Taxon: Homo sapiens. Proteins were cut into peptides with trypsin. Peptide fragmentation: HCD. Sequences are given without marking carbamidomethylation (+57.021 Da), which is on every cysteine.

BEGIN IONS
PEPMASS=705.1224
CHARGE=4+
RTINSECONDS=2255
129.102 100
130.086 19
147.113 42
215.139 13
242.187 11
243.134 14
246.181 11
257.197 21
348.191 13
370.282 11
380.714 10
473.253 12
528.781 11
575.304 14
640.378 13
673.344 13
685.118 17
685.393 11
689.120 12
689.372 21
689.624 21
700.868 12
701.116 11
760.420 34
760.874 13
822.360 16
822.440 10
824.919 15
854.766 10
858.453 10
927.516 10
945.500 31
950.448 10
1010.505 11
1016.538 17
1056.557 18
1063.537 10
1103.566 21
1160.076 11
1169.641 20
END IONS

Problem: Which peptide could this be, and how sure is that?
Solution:
#1 KKLEGELEELKAQM[Oxidation]ASAGQGKEEAVK (0.99)

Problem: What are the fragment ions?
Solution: b2++ 129.102, y1 147.113, y7 760.420, y9 945.500, b2 257.197, precursor-CH4SO++++ M+1 689.372, y11 1103.566, precursor-CH4SO++++ M+2 689.624, b10 1169.641, y1-NH3 130.086, b9 1056.557, y10 1016.538, y16++ 824.919, y5 575.304, internal-LE 243.134, y15++ 760.874, internal-LE-CO 215.139, y9++ 473.253, precursor-NH3++++ 700.868, precursor-CH4SO++++ 689.120, precursor-NH3++++ M+1 701.116, y22++ 1160.076, y2 246.181, internal-KL 242.187, b6 685.393, y19++ 1010.505, b9++ 528.781, b3 370.282, y7++ 380.714, b8 927.516, b14++ 822.440